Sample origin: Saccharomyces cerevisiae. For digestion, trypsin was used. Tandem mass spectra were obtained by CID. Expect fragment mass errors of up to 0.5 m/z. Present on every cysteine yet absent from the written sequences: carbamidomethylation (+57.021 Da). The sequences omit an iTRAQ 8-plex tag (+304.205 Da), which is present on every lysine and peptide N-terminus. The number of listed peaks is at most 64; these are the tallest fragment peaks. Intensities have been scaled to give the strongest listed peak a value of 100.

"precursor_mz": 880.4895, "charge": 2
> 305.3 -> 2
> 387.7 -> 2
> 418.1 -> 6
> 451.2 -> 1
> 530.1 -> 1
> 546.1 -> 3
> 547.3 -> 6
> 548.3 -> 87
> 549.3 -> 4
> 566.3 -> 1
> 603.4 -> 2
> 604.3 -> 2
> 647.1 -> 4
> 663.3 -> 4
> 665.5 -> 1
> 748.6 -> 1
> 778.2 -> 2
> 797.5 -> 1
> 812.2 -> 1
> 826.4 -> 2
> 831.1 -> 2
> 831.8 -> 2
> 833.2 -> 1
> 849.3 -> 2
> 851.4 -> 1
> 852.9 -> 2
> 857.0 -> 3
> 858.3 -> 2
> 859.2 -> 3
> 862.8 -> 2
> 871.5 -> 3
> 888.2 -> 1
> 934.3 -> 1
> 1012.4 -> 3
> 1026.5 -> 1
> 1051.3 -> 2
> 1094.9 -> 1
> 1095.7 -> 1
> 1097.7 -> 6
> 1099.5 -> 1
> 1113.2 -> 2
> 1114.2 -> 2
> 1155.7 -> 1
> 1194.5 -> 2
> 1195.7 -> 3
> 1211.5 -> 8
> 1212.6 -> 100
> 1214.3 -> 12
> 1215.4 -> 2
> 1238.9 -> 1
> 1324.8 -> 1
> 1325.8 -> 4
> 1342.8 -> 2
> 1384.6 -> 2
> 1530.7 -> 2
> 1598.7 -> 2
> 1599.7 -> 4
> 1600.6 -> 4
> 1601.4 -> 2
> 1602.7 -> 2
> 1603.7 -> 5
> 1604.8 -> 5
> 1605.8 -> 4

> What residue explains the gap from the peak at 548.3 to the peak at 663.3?
The separation is 115.0, consistent with aspartate (D) at residue mass 115.0.

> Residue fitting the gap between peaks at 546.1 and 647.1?
Difference 101.0, in line with threonine (T) (residue mass 101.0).

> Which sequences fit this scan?
  IQTTEGYDPK - 99%

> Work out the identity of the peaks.
548.3: y2
663.3: y3
1012.4: y6
1214.3: y8
418.1: b1
546.1: b2
647.1: b3
1097.7: b7
1212.6: b8
871.5: precursor-H2O^2
549.3: y2 isotope
1215.4: y8 isotope

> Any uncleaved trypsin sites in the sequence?
Zero.